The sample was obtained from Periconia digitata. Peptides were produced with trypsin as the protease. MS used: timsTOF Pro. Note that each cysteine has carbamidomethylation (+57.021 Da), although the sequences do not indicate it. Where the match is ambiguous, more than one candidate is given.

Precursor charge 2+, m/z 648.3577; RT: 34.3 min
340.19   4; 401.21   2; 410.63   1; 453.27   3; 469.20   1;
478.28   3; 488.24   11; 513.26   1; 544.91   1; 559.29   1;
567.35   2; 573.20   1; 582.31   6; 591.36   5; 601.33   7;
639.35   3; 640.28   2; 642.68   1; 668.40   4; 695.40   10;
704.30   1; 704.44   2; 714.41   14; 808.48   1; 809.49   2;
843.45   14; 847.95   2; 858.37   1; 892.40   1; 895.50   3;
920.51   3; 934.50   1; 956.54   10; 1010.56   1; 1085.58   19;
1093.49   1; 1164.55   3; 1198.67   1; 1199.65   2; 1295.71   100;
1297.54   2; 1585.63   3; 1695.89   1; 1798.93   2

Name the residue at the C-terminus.
Arginine [R].

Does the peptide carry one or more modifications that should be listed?
No, nothing to report.

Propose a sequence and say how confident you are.
PIELELLSPER, confident

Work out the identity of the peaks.
b(3)+ = 340.19 | y(3)+ = 401.21 | b(4)+ = 453.27 | y(4)+ = 488.24 | b(5)+ = 582.31 | y(5)+ = 601.33 | prec-H2O++ = 639.35 | b(6)+ = 695.40 | y(6)+ = 714.41 | b(7)+ = 808.48 | y(7)+ = 843.45 | b(8)+ = 895.50 | y(8)+ = 956.54 | y(9)+ = 1085.58 | y(10)+ = 1198.67 | prec+ = 1295.71

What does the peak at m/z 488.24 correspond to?
The signal at m/z 488.24 is annotated y(4)+: the last 4 residues (SPER), charge 1+.

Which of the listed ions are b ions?
b3, b4, b5, b6, b7 and b8.